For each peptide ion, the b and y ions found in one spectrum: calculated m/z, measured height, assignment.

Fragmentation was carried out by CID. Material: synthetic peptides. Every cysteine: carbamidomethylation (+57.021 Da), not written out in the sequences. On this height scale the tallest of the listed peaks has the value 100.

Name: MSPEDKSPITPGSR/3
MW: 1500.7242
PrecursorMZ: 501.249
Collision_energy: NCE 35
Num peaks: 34
175.119 1 y1
208.616 6 y4(2+)
219.080 10 b2
259.140 4 y5(2+)
262.151 1 y2
316.133 1 b3
319.172 2 y3
344.652 1 b6(2+)
364.208 6 y7(2+)
388.168 1 b7(2+)
407.725 2 y8(2+)
416.225 22 y4
436.695 3 b8(2+)
445.175 1 b4
471.772 3 y9(2+)
493.237 8 b9(2+)
517.273 12 y5
543.760 11 b10(2+)
560.202 1 b5
592.287 1 b11(2+)
593.807 3 y11(2+)
620.798 1 b12(2+)
630.357 1 y6
642.333 100 y12(2+)
664.314 1 b13(2+)
685.849 20 y13(2+)
688.297 1 b6
727.410 1 y7
775.329 2 b7
814.442 1 y8
872.382 1 b8
985.466 2 b9
1057.564 1 y10
1086.514 2 b10

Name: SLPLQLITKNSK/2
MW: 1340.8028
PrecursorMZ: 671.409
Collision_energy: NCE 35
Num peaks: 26
201.123 1 b2
234.145 1 y2
298.176 1 b3
348.188 3 y3
402.253 1 y7(2+)
411.260 1 b4
466.282 2 y8(2+)
476.283 2 y4
522.824 1 y9(2+)
539.319 1 b5
554.840 1 b10(2+)
571.351 100 y10(2+)
577.330 7 y5
598.356 1 b11(2+)
627.893 2 y11(2+)
652.403 2 b6
690.414 7 y6
765.487 1 b7
803.499 8 y7
866.535 1 b8
931.557 5 y8
994.630 1 b9
1044.641 2 y9
1108.672 1 b10
1141.694 7 y10
1195.704 1 b11

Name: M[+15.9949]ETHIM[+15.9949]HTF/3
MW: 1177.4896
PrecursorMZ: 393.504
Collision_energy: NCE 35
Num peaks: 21
166.086 28 y1
258.100 5 b4(2+)
267.134 38 y2
276.118 1 y4(2+)
277.085 11 b2
314.642 7 b5(2+)
332.660 30 y5(2+)
378.133 14 b3
388.159 8 b6(2+)
401.189 11 y6(2+)
404.193 3 y3
451.713 98 y7(2+)
456.689 43 b7(2+)
507.213 100 b8(2+)
515.192 9 b4
516.234 95 y8(2+)
551.228 9 y4
628.276 1 b5
664.312 5 y5
775.311 4 b6
801.371 1 y6

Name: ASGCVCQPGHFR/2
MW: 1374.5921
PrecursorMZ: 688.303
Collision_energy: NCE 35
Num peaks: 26
216.098 1 b3
322.187 14 y2
371.193 1 y6(2+)
376.129 3 b4
451.208 2 y7(2+)
459.246 7 y3
475.197 7 b5
500.743 3 y8(2+)
516.268 8 y4
527.713 2 b10(2+)
580.758 10 y9(2+)
601.247 2 b11(2+)
609.269 36 y10(2+)
613.320 100 y5
635.228 10 b6
652.785 29 y11(2+)
741.379 31 y6
763.286 18 b7
860.339 3 b8
901.410 57 y7
917.360 3 b9
1000.478 18 y8
1054.419 15 b10
1160.509 1 y9
1201.488 10 b11
1217.530 1 y10